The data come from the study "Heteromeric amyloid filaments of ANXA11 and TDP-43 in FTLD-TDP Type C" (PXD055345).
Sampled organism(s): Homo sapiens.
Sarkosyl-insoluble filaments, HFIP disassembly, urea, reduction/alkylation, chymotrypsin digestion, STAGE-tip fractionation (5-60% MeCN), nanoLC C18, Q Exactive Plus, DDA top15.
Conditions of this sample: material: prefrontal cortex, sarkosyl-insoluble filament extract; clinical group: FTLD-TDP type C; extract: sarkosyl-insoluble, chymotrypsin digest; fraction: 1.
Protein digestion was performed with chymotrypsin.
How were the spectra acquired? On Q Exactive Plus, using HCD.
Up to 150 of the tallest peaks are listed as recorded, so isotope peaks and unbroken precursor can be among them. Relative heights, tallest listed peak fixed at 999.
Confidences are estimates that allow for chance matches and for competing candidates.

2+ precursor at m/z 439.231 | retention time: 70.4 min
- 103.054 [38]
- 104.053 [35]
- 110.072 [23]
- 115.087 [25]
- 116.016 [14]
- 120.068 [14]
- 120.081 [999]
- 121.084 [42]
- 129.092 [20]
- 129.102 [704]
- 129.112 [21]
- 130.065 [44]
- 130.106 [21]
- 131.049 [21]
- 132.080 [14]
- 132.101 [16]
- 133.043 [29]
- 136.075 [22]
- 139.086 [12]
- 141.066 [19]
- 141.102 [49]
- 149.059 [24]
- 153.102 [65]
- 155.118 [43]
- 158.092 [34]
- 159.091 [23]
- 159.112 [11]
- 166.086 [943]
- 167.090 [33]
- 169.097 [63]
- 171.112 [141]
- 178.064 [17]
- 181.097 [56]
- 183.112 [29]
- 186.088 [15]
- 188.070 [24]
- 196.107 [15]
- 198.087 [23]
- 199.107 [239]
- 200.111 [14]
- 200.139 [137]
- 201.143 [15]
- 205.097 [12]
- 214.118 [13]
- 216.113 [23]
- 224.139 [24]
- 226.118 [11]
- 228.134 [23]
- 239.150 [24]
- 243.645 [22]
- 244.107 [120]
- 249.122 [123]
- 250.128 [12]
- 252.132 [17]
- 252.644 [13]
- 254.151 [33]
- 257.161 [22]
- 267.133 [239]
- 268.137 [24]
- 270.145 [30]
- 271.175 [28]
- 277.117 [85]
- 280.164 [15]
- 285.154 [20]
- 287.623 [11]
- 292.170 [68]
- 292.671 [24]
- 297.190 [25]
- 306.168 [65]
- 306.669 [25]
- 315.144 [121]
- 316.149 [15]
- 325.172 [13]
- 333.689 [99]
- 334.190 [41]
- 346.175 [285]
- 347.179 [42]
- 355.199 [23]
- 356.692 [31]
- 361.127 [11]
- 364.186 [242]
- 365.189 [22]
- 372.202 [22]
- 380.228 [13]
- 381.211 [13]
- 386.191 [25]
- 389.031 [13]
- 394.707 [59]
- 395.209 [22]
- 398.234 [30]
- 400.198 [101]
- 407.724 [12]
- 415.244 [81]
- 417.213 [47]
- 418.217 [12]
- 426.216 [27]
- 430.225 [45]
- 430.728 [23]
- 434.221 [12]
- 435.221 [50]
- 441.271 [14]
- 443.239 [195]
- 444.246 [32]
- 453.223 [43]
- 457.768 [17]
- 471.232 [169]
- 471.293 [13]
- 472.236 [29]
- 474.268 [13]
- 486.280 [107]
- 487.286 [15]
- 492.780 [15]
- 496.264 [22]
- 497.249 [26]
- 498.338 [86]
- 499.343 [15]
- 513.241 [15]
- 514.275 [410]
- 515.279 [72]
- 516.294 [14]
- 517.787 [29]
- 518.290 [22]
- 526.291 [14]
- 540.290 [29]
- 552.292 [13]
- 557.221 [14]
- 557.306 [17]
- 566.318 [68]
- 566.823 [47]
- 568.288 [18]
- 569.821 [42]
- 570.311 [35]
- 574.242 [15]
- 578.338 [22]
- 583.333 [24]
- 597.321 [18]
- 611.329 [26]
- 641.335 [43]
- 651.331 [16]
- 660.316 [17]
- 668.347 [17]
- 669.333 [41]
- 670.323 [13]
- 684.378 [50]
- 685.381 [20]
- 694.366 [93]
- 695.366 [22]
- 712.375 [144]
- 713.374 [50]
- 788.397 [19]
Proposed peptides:
1. AKGWAPTF | 99%
Elemental formula: C43H60N10O10
Monoisotopic mass: 876.4494 Da
Share of listed intensity explained: 65%
Backbone bonds with an ion: 6 of 7
Protein: Solute carrier family 25 member 3 (SLC25A3, Q00325)
Species: Homo sapiens
Residues whose order the peaks leave open: A1-K2
Assignments: 166.09 [y1] | 267.13 [y2] | 364.19 [y3] | 435.22 [y4] | 200.14 [b2] | 257.16 [b3] | 443.24 [b4] | 514.28 [b5] | 611.33 [b6] | 306.17 [b6²⁺] | 712.38 [b7] | 356.69 [b7²⁺] | 249.12 [y2-H2O] | 346.18 [y3-H2O] | 417.21 [y4-H2O] | 660.32 [y6-H2O] | 394.71 [y7-H2O²⁺] | 183.11 [b2-NH3] | 239.15 [b3-H2O] | 426.22 [b4-NH3] | 496.26 [b5-H2O] | 497.25 [b5-NH3] | 694.37 [b7-H2O] | 415.24 [a4] | 486.28 [a5] | 583.33 [a6] | 684.38 [a7] | 430.23 [parent-H2O²⁺] | 141.10 [int AP-CO] | 169.10 [int AP] | 171.11 [int PT-CO] | 181.10 [int PT-H2O] | 199.11 [int PT] | 216.11 [int GW-CO] | 244.11 [int GW] | 252.13 [int APT-H2O] | 270.15 [int APT] | 315.14 [int GWA] | 372.20 [int KGW] | 120.08 [imm F] | 159.09 [imm W] | 121.08 [imm F 13C] | 167.09 [y1 13C] | 200.11 [int PT 13C] | 201.14 [b2 13C] | 250.13 [y2-H2O 13C] | 268.14 [y2 13C] | 306.67 [b6²⁺ 13C] | 316.15 [int GWA 13C] | 347.18 [y3-H2O 13C] | 365.19 [y3 13C] | 395.21 [y7-H2O²⁺ 13C] | 418.22 [y4-H2O 13C] | 430.73 [parent-H2O²⁺ 13C] | 444.25 [b4 13C] | 487.29 [a5 13C] | 515.28 [b5 13C] | 685.38 [a7 13C] | 695.37 [b7-H2O 13C] | 713.37 [b7 13C]